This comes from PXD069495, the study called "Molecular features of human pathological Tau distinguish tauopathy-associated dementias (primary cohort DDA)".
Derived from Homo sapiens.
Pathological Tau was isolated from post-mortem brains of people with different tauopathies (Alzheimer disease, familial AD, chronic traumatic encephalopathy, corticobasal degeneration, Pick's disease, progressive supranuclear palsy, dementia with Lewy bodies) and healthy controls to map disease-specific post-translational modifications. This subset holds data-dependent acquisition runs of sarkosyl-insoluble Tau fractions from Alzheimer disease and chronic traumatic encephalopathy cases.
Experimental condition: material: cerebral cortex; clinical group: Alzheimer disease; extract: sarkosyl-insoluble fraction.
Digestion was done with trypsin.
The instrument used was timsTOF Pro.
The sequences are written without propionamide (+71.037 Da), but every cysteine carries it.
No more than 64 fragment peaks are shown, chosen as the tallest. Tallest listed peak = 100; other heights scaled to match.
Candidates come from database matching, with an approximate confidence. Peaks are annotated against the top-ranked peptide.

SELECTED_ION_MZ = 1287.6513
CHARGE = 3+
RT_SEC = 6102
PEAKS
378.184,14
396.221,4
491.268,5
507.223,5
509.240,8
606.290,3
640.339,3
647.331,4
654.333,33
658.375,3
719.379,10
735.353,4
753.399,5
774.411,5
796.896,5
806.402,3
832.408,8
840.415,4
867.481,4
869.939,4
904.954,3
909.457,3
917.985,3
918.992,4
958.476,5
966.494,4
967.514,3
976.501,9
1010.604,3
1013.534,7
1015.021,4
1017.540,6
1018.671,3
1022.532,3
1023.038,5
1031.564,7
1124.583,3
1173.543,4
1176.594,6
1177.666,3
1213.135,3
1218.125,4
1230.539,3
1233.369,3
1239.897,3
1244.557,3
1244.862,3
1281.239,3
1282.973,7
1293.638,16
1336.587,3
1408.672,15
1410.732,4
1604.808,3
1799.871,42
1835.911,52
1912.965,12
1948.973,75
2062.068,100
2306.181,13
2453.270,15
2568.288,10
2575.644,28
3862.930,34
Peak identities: 378.184 (y3), 491.268 (y4), 654.333 (y5), 753.399 (y6), 1293.638 (y11), 647.331 (y11++), 1408.672 (y12), 1799.871 (y15), 1912.965 (y16), 1013.534 (y17++), 509.240 (b4), 606.290 (b5), 719.379 (b6), 806.402 (b7), 1176.594 (b10), 796.896 (b14++), 840.415 (b15++), 1835.911 (b17), 1948.973 (b18), 2062.068 (b19), 2306.181 (b21), 2453.270 (b22), 2568.288 (b23), 909.457 (b17-H2O++), 966.494 (b18-NH3++), 1022.532 (b19-H2O++), 1023.038 (b19-NH3++), 1218.125 (b22-H2O++), 507.223 (int(PFFD))
Assignment: HLEEPLSLQELDTSSGVLLPFFDPDTNIVYLCGK - 0.99
Modifications: only the fixed ones
Elemental formula: C175H270N40O56S
Theoretical neutral mass: 3859.9230 Da
Mass error: +2.3 ppm
Matched intensity: 71%
Backbone bonds with an ion: 17 of 33
From protein: Coronin-1A (CORO1A, P31146)
Position in protein: 254-287
Organism: Homo sapiens
Measured neutral mass: 3859.932 Da